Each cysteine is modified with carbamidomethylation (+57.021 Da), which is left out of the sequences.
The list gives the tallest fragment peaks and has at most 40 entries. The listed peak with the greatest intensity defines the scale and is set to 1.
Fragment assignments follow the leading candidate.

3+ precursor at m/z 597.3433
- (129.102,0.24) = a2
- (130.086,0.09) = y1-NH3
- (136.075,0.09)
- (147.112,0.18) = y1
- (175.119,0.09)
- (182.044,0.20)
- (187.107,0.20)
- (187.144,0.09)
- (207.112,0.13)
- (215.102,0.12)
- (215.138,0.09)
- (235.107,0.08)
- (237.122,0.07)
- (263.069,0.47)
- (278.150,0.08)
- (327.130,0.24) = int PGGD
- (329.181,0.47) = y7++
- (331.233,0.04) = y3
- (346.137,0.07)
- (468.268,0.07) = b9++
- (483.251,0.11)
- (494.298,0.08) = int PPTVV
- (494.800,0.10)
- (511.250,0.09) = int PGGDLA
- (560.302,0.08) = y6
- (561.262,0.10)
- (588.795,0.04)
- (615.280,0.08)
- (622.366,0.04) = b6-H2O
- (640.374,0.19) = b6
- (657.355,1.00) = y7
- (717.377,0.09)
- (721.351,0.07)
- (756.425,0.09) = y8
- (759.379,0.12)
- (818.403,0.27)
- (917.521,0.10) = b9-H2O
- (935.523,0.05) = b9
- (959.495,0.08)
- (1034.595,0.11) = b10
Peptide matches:
1) VGINKQPPTVVPGGDLAK: 0.90
Modified residues: none | Molecular formula: C80H136N22O24 | Calculated monoisotopic mass: 1789.0098 Da | Bond coverage: 7 of 17 | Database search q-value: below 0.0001 | Measured neutral mass: 1789.008 Da

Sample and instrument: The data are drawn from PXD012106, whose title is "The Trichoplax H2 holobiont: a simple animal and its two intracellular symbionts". Sampled organism(s): Trichoplax sp. H2. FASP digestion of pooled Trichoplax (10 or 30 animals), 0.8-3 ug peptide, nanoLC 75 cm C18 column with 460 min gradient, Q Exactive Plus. Recorded for this sample: material: whole animals. Proteolytic enzyme: trypsin. Tandem mass spectra were obtained by HCD.